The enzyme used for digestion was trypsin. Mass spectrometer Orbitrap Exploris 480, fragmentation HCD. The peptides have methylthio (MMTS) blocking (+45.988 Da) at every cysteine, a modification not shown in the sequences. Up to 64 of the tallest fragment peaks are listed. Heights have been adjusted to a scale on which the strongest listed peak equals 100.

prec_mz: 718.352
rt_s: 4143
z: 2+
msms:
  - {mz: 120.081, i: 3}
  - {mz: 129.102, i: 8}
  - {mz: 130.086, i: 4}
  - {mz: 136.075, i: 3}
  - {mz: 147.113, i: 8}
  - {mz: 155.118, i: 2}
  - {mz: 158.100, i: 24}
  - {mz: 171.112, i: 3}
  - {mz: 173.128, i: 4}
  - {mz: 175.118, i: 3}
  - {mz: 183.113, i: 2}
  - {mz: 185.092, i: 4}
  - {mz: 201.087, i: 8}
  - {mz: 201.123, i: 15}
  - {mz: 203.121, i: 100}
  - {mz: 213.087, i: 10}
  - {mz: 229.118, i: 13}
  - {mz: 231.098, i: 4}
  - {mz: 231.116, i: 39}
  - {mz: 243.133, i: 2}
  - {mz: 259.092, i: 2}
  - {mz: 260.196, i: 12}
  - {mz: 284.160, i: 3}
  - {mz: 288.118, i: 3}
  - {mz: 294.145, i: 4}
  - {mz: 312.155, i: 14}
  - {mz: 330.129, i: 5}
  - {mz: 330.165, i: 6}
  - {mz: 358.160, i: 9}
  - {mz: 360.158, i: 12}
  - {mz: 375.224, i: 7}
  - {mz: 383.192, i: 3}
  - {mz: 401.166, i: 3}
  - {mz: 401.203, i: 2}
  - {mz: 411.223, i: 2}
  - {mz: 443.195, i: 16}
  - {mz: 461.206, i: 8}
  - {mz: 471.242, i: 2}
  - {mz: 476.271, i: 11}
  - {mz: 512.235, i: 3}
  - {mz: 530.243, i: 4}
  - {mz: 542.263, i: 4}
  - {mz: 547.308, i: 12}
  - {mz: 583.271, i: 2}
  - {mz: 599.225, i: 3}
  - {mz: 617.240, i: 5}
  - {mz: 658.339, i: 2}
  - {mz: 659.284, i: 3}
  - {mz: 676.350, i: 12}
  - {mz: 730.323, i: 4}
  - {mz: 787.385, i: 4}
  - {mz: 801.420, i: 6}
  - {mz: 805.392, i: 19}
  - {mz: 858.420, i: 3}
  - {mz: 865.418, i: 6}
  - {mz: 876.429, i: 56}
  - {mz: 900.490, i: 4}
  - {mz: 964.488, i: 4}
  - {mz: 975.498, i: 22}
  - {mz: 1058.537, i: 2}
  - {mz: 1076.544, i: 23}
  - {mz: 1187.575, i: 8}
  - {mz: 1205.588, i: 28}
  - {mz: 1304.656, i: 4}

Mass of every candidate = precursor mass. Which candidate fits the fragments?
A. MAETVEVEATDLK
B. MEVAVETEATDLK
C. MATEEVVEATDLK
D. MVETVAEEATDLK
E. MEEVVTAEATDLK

MVETVAEEATDLK, option D. Totals of matched b and y ions: 7 for A, 9 for B, 7 for C, 15 for D and 7 for E.

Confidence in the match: 0.99
Explained peaks:
m/z 147.11: y1
m/z 260.20: y2
m/z 375.22: y3
m/z 476.27: y4
m/z 547.31: y5
m/z 676.35: y6
m/z 805.39: y7
m/z 876.43: y8
m/z 975.50: y9
m/z 1076.54: y10
m/z 1205.59: y11
m/z 1304.66: y12
m/z 231.12: b2
m/z 360.16: b3
m/z 461.21: b4
m/z 129.10: y1-H2O
m/z 130.09: y1-NH3
m/z 658.34: y6-H2O
m/z 330.17: y6-NH3^2+
m/z 787.39: y7-H2O
m/z 858.42: y8-H2O
m/z 1058.54: y10-H2O
m/z 1187.58: y11-H2O
m/z 443.20: b4-H2O
m/z 542.26: b5-H2O
m/z 203.12: a2
m/z 171.11: internal VA
m/z 173.13: internal TV-CO
m/z 183.11: internal TV-H2O
m/z 201.09: internal AE
m/z 201.12: internal TV
m/z 213.09: internal ET-H2O
m/z 229.12: internal VE
m/z 231.10: internal ET
m/z 259.09: internal EE
m/z 288.12: internal ATD
m/z 330.13: internal AEE
m/z 401.17: internal AEEA
m/z 401.20: internal ETVA